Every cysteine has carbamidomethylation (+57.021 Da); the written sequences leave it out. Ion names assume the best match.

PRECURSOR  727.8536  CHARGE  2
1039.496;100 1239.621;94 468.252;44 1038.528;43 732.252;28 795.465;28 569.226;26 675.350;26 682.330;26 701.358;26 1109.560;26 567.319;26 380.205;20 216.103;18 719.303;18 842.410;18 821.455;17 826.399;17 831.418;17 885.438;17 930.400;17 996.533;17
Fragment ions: 468.252 y4 | 567.319 y5 | 682.330 y6 | 1039.496 y9 | 1239.621 y11 | 216.103 b2 | 675.350 y12-H2O++
Peptide: SQSIDEIDVGTYK (confidence 0.90)
Molecular formula: C62H99N15O25; Monoisotopic mass: 1453.6937 Da; Precursor error: -0.7 ppm; Explained intensity: 50%; Backbone bonds with an ion: 5 of 12; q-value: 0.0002; Residues the ladder does not order: S1-Q2, S3-I4, D5-I7, G10-K13

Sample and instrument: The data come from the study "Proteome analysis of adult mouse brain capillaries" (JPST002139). The analysed material came from Mus musculus. Brain capillary fractions isolated from single mouse brains and whole brain lysates; trypsin digestion with phase transfer surfactant; nanoLC on TripleTOF, information-dependent acquisition (IDA) and DIA/SWATH for quantification. Experimental condition: time: adult. Protease: trypsin. Spectra from TripleTOF 5600.